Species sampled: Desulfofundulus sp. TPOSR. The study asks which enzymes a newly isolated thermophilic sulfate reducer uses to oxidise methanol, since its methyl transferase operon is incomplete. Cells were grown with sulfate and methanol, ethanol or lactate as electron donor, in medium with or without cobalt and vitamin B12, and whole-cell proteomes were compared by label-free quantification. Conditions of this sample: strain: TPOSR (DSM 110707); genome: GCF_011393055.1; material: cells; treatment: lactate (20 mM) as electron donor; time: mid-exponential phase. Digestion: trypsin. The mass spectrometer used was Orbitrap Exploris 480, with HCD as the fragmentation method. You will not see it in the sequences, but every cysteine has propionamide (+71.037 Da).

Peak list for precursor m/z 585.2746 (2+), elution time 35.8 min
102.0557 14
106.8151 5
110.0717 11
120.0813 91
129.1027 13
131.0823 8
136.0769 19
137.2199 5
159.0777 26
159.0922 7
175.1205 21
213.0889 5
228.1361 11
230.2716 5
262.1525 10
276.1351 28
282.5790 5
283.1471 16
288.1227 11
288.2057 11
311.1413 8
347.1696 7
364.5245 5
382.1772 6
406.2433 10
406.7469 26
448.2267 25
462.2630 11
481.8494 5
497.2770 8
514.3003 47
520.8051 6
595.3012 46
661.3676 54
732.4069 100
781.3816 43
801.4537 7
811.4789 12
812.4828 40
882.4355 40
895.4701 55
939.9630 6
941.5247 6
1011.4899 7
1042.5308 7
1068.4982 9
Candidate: TGETWFWSR 99%
Chemical formula: C55H72N14O15
Monoisotopic mass: 1168.5302 Da
Explained intensity: 39%
Backbone bonds with an ion: 8 of 8
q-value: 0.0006
Protein match: Histidine biosynthesis bifunctional protein HisIE (hisI, A0A1M6IUC1)
Location: 45-53
Observed mass: 1168.535 Da
Residues the ladder does not order: none
Matched peaks:
102.0557 14 Imm-E
106.8151 5 n/a
110.0717 11 n/a
120.0813 91 Imm-F
129.1027 13 n/a
131.0823 8 a2
136.0769 19 n/a
137.2199 5 n/a
159.0777 26 b2
159.0922 7 Imm-W
175.1205 21 y1
213.0889 5 n/a
228.1361 11 n/a
230.2716 5 n/a
262.1525 10 y2
276.1351 28 n/a
282.5790 5 n/a
283.1471 16 n/a
288.1227 11 b3
288.2057 11 n/a
311.1413 8 n/a
347.1696 7 n/a
364.5245 5 n/a
382.1772 6 n/a
406.2433 10 n/a
406.7469 26 n/a
448.2267 25 y3
462.2630 11 n/a
481.8494 5 n/a
497.2770 8 n/a
514.3003 47 n/a
520.8051 6 n/a
595.3012 46 y4
661.3676 54 n/a
732.4069 100 n/a
781.3816 43 y5
801.4537 7 n/a
811.4789 12 n/a
812.4828 40 n/a
882.4355 40 y6
895.4701 55 n/a
939.9630 6 n/a
941.5247 6 n/a
1011.4899 7 y7
1042.5308 7 n/a
1068.4982 9 y8